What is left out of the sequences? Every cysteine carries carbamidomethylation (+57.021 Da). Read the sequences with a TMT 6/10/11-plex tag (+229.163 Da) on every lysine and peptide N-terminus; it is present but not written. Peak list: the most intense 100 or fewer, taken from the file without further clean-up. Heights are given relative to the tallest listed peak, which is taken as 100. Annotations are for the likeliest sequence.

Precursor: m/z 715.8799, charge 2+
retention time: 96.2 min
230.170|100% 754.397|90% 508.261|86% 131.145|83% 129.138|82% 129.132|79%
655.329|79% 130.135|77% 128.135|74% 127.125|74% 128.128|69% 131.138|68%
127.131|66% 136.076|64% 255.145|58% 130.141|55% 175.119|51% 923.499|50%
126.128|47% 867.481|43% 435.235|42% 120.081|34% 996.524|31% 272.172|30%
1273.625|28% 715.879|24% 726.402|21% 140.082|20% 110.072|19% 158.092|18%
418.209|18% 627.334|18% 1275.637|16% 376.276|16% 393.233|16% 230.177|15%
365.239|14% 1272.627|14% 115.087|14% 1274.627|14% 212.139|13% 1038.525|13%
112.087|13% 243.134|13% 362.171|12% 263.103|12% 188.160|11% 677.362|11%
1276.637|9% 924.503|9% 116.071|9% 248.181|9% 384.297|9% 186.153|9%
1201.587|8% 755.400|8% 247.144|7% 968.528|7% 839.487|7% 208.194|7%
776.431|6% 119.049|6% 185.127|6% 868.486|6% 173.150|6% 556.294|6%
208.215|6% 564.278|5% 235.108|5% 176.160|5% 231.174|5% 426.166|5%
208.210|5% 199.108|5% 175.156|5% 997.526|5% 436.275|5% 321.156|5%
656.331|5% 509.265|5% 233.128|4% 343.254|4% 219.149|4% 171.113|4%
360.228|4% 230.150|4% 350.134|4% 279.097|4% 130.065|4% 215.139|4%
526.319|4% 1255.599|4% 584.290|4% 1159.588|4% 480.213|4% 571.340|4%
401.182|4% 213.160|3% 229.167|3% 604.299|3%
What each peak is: 175.12 (y1 +R); 272.17 (y2 +P); 435.24 (y3 +Y); 564.28 (y4 +E); 677.36 (y5 +L); 776.43 (y6 +V); 923.50 (y7 +F); 1038.53 (y8 +D); 393.23 (b1 +Y); 508.26 (b2 +D); 655.33 (b3 +F); 754.40 (b4 +V); 867.48 (b5 +L); 996.52 (b6 +E); 1159.59 (b7 +Y); 158.09 (y1-NH3); 255.15 (y2-NH3); 418.21 (y3-NH3); 365.24 (a1); 627.33 (a3); 726.40 (a4); 839.49 (a5); 968.53 (a6); 715.88 (parent++); 213.16 (internal-VL); 215.14 (internal-LE-CO); 219.15 (internal-FV-CO); 235.11 (internal-DF-CO); 243.13 (internal-LE); 247.14 (internal-FV); 263.10 (internal-DF); 360.23 (internal-FVL); 362.17 (internal-DFV); 112.09 (immonium R-NH3); 120.08 (immonium F); 136.08 (immonium Y); 230.17 (whole tag); 126.13 (tag reporter); 127.13 (tag reporter); 127.13 (tag reporter); 128.13 (tag reporter); 128.14 (tag reporter); 129.13 (tag reporter); 129.14 (tag reporter); 130.14 (tag reporter); 130.14 (tag reporter); 131.14 (tag reporter); 131.15 (tag reporter); 231.17 (whole tag iso1); 509.27 (b2 iso1); 656.33 (b3 iso1); 755.40 (b4 iso1); 868.49 (b5 iso1); 924.50 (y7 iso1); 997.53 (b6 iso1)
Possible peptides:
* YDFVLEYPR	high
Theoretical neutral mass: 1429.7445 Da | Bond coverage: 8 of 8 | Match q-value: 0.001 | Protein match: UDP-glucuronosyltransferase 1A6 (UGT1A6, P19224) | Protein positions: 257-265 | Protein's organism: Homo sapiens | Neutral mass: 1429.745 Da

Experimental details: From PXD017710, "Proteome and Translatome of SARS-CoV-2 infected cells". The material is from Homo sapiens. The sample: run type: fraction series; material: cells; fraction: 4. The protease used was trypsin. Instrument used: Q Exactive HF. Fragmentation used: HCD.